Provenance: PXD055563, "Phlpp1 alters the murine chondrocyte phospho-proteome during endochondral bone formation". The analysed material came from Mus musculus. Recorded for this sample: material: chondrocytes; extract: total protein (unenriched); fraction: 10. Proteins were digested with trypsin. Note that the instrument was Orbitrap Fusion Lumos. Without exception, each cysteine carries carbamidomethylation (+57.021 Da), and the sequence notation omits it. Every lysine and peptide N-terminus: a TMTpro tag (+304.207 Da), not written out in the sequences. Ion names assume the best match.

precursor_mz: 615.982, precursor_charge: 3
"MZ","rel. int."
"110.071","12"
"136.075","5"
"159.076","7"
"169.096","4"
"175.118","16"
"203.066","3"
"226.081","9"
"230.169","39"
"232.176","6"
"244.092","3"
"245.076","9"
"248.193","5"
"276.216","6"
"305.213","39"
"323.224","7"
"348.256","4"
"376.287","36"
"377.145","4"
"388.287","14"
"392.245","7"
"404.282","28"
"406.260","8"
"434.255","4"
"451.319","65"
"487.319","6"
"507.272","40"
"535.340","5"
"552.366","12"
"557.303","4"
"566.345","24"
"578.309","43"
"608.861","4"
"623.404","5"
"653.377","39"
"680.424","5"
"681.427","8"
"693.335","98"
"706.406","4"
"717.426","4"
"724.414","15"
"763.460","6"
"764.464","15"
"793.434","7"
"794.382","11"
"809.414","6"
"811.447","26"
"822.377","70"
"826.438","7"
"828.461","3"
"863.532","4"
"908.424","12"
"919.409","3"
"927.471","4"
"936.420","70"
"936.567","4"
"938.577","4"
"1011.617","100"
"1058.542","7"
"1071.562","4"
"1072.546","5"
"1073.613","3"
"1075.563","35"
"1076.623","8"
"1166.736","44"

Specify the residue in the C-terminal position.
Lysine, written K.

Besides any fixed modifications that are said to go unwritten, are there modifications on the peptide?
No reportable modification.

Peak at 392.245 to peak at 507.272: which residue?
Gap of 115.027 observed, consistent with residue mass 115.027 for aspartate (D).

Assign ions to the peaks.
internal SA = 159.076, internal SD = 203.066, internal EN-H2O = 226.081, internal EN = 244.092, internal DE = 245.076, intact tag = 305.213, b1 = 392.245, y1 = 451.319, b2 = 507.272, y2 = 566.345, b3 = 578.309, y3 = 653.377, b4 = 693.335, y4-H2O = 706.406, y4 = 724.414, y5-H2O = 793.434, a5 = 794.382, y5 = 811.447, b5 = 822.377, a6 = 908.424, b6 = 936.420

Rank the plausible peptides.
SDADENVSASDK
Confidence: near certain

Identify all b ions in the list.
b1, b2, b3, b4, b5 and b6.

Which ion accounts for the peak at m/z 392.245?
At m/z 392.245: b1, corresponding to the first residue (S), charge 1+.